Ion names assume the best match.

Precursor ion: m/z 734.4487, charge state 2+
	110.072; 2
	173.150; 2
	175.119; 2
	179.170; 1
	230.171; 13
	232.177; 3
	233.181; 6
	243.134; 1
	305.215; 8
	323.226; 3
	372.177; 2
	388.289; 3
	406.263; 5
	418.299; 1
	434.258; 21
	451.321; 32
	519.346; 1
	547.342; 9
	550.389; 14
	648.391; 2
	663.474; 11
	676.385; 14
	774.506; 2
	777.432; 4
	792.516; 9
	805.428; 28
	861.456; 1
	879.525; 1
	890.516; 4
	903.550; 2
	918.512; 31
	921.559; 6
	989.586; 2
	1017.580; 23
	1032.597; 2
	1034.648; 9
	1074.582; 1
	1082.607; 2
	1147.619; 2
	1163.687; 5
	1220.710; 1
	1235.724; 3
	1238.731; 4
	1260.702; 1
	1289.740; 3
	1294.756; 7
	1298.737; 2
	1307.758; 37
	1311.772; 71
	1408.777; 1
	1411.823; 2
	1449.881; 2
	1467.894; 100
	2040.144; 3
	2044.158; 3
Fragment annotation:
451.321,y1 +K[+304.2071]
550.389,y2 +V
663.474,y3 +L
792.516,y4 +E
921.559,y5 +E
1034.648,y6 +L
434.258,b1 +[+304.2071]-E
547.342,b2 +L
676.385,b3 +E
805.428,b4 +E
918.512,b5 +L
1017.580,b6 +V
774.506,y4-H2O
903.550,y5-H2O
406.263,a1
519.346,a2
648.391,a3
777.432,a4
890.516,a5
989.586,a6
1467.894,precursor
243.134,int(LE)
372.177,int(LEE)
305.215,tag ion
Interpretation: [+304.2071]-ELEELVK[+304.2071] (confidence 99%)
Calculated mass: 1466.8841 Da
Intensity explained: 64%
Backbone bonds with an ion: 6 of 6
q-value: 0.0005
Observed mass: 1466.883 Da
Order not shown by the fragments: none

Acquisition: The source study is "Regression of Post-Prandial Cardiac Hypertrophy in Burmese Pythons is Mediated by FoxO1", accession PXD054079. Organism: Python bivittatus. Proteolysis: trypsin. Tandem mass spectra were obtained on Q Exactive HF-X. The peak lists were processed by MaxQuant, which moves fragments of known charge to their 1+ m/z.